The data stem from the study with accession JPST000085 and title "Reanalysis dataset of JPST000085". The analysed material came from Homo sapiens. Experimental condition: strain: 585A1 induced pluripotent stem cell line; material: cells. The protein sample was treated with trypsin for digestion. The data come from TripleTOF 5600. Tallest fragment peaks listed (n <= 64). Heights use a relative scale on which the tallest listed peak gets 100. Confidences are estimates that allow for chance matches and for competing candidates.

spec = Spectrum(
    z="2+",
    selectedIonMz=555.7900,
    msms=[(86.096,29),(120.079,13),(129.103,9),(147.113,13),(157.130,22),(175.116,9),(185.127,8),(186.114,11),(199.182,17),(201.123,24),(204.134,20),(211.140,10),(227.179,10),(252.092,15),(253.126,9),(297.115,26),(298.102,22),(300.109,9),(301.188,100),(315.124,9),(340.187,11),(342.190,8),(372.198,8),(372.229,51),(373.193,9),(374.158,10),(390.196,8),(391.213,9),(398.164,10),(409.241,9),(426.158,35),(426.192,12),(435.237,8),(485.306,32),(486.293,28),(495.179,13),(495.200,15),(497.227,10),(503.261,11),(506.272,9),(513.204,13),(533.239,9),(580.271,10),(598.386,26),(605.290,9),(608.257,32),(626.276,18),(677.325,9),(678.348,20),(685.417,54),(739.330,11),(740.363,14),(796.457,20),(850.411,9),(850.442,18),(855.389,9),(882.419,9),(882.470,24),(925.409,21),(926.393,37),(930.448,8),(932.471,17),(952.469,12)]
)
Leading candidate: [Gln->pyro-Glu]-QDAQSLLAPGK
Chance of being right: 99%
Mods: cyclisation to pyroglutamate on the N-terminus; Molecular formula: C48H79N13O17; Error: -5.6 ppm; Bond coverage: 8 of 10; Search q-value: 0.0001; From protein: Alpha-aminoadipic semialdehyde synthase, mitochondrial (AASS, Q9UDR5); Position in protein: 323-333; Order taken from the database: Q1-A3
Fragment matches: 301.188 y3, 685.417 y7, 372.229 y4, 426.158 b4, 608.257 b6-H2O, 485.306 y5, 86.096 imm(L/I), 598.386 y6, 201.123 int SL, 298.102 b3, 204.134 y2, 796.457 y8-NH3, 626.276 b6, 495.179 b5-H2O, 147.113 y1, 513.204 b5, 398.164 a4, 129.103 y1-H2O, 185.127 int LA